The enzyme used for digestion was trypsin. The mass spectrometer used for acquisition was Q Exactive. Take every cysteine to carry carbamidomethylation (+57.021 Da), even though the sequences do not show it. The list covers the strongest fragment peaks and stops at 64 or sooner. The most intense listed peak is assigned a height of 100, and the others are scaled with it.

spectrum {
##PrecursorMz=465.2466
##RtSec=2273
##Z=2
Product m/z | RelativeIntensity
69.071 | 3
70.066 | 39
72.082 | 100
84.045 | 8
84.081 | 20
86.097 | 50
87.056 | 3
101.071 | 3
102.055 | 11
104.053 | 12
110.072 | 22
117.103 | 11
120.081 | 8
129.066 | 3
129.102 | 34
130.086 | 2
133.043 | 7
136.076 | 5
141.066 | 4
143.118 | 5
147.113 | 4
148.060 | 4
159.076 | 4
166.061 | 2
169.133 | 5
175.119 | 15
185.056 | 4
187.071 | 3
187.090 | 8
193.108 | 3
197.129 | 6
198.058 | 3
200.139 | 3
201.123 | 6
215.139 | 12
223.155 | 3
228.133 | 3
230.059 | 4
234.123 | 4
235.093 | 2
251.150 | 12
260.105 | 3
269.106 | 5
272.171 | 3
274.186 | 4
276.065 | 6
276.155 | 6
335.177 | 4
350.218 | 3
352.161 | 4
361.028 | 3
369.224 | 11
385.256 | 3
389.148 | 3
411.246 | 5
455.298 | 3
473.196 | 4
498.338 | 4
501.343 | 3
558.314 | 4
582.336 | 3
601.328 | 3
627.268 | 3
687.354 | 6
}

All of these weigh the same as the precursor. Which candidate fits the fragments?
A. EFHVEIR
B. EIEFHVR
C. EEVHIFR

B, sequence EIEFHVR.

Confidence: 98%
What each peak is: immonium V = 72.082, immonium E-H2O = 84.045, immonium L/I = 86.097, a(1) = 102.055, immonium H = 110.072, immonium F = 120.081, y(1) = 175.119, a(2) = 215.139, y(2) = 274.186, y(5)-H2O 2+ = 335.177, y(3) = 411.246, y(4) = 558.314, y(5) = 687.354